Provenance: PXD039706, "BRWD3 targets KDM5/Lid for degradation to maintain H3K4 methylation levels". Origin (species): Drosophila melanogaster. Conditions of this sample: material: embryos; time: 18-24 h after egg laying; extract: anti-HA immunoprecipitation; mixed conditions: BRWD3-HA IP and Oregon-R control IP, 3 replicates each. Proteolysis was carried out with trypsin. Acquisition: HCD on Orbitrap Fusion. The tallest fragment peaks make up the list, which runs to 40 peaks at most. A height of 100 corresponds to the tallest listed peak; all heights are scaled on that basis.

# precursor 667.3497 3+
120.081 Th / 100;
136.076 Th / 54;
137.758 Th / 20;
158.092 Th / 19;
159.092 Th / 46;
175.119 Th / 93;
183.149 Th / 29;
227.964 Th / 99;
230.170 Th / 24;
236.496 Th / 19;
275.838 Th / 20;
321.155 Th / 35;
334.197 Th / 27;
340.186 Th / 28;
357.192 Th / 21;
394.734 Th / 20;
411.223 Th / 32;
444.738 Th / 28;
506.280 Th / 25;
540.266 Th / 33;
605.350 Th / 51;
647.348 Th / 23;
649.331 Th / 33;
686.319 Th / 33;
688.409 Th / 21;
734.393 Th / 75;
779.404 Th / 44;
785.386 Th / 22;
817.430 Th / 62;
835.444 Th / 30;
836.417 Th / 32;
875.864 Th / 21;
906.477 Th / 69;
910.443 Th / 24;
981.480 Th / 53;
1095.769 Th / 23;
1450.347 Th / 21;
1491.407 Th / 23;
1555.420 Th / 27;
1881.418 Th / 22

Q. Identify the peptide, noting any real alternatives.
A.
#1 [TMT6plex]-EFVETALAMNETLFR (prob. 0.99)

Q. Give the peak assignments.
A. 175.119 -> y1, 779.404 -> y6, 910.443 -> y7, 981.480 -> y8, 506.280 -> b2, 605.350 -> b3, 734.393 -> b4, 835.444 -> b5, 906.477 -> b6, 158.092 -> y1-NH3, 647.348 -> y5-H2O, 817.430 -> b5-H2O, 120.081 -> F immonium, 230.170 -> whole tag

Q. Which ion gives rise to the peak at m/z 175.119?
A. Peak m/z 175.119 -> y1: the last residue (R), charge 1+.

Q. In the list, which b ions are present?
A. b2, b3, b4, b5 and b6.

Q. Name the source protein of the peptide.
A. Polyadenylate-binding protein 2 (Pabp2, Q7KNF2), residues 148 to 162.

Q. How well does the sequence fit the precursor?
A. Calculated m/z 667.3502 implies an error of -0.7 ppm.